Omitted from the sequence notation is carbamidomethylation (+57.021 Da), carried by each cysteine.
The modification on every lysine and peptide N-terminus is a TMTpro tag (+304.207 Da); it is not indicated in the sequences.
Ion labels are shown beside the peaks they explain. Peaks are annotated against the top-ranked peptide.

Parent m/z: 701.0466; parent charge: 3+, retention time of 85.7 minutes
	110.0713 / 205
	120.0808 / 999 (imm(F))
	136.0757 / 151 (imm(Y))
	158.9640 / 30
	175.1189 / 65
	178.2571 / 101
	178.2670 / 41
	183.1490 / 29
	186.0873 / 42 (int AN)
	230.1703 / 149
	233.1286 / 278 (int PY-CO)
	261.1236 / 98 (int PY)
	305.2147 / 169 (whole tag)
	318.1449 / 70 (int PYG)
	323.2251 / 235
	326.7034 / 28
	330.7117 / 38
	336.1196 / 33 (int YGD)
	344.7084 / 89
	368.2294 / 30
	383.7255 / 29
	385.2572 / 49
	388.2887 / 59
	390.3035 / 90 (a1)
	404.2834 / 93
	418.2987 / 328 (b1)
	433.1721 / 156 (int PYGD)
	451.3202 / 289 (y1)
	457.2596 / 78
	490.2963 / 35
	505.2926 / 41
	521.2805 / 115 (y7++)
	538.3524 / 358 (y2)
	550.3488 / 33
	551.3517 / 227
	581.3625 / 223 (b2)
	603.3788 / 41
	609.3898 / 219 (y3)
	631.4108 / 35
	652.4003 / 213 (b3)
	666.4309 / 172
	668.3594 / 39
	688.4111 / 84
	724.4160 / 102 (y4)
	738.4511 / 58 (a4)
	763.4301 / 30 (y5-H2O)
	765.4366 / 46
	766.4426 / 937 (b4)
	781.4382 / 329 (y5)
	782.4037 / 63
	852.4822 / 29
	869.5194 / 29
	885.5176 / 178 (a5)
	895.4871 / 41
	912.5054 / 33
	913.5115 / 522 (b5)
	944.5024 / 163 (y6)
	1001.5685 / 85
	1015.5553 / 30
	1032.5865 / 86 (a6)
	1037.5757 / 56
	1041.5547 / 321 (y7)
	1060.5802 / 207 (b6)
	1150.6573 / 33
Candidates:
- IYANFFPYGDASK, 99%
Modifications: only the fixed ones
Chemical formula: C88[13C]14H147N17[15N]4O26
Monoisotopic mass: 2100.1177 Da
Mass error: +0.1 ppm
Cleavages seen: 12 of 12
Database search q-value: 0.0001
Precursor neutral mass: 2100.118 Da
Order not shown by the fragments: none

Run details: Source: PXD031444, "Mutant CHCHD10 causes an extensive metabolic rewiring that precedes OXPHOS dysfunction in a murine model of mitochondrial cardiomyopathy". The analysed material came from Mus musculus. The study asks how mutant CHCHD10 drives metabolic rewiring and the mitochondrial integrated stress response in the heart before bioenergetic failure. Heart tissue from CHCHD10 knock-in mutant mice and wild-type controls was profiled by proteomics. Conditions of this sample: material: heart. Protein digestion was performed with trypsin. Acquired on Orbitrap Fusion Lumos with HCD.